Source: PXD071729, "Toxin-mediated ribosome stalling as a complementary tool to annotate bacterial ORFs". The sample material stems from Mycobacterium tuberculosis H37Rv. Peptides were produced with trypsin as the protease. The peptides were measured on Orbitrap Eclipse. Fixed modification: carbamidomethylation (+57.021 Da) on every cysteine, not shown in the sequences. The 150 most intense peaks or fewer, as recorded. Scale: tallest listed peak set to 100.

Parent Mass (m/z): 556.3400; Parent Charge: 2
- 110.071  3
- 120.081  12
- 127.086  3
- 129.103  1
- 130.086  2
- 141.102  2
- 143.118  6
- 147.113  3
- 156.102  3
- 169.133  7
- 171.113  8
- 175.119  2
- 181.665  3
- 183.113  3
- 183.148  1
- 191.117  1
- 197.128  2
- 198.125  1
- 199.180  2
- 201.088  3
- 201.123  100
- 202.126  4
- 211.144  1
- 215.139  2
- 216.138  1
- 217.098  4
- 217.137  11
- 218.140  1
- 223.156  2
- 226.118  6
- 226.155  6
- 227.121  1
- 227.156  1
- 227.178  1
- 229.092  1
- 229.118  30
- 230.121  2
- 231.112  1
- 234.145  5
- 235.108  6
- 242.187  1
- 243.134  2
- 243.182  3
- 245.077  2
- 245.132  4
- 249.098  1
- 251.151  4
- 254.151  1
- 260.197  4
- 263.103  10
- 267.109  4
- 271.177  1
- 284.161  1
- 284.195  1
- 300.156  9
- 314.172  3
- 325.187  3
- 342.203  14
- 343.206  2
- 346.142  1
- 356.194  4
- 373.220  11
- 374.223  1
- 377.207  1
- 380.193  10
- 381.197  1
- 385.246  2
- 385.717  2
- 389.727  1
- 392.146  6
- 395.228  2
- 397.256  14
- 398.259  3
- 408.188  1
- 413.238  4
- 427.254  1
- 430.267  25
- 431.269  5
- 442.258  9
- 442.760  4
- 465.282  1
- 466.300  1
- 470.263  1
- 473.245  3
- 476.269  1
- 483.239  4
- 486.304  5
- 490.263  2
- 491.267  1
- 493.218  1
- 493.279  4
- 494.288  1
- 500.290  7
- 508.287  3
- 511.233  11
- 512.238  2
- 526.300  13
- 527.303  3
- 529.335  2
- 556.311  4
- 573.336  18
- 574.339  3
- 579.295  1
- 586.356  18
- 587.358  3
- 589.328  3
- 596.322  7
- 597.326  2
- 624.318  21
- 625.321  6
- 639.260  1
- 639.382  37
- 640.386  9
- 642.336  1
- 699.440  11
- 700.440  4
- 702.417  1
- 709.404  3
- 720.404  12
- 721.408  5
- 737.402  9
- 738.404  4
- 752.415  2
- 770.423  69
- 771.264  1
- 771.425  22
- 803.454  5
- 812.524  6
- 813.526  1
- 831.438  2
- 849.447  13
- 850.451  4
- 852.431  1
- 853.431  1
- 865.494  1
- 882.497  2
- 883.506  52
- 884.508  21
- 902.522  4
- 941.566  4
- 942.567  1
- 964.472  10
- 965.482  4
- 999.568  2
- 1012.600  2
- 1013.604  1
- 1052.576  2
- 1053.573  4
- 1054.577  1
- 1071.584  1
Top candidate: VAELLGVPVSK
Probability correct: 90%
Also possible: none in contention
Monoisotopic mass: 1110.6649 Da
Mass error: +0.5 ppm
Bonds covered: 9 of 10
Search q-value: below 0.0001
From protein: DNA-binding protein Rv2175c (Rv2175c, O53509)
Protein positions: 35-45
Species: Mycobacterium tuberculosis
Ions assigned: 430.27 [y4] | 586.36 [y6] | 699.44 [y7] | 300.16 [b3] | 171.11 [b2] | 812.52 [y8] | 143.12 [a2] | 234.15 [y2] | 431.27 [y4 M+1] | 941.57 [y9] | 700.44 [y7 M+1] | 413.24 [b4] | 147.11 [y1] | 587.36 [y6 M+1] | 1012.60 [y10] | 130.09 [y1-NH3] | 529.34 [y5] | 385.25 [a4] | 395.23 [b4-H2O] | 942.57 [y9 M+1] | 129.10 [y1-H2O] | 1013.60 [y10 M+1] | 813.53 [y8 M+1]
Likely interfering peptide: DIIMLEHIK (2+), giving 229.12 [b2] | 260.20 [y2] | 342.20 [b3] | 397.26 [y3] | 473.25 [b4] | 526.30 [y4] | 639.38 [y5] | 770.42 [y6] | 852.43 [b7] | 883.51 [y7]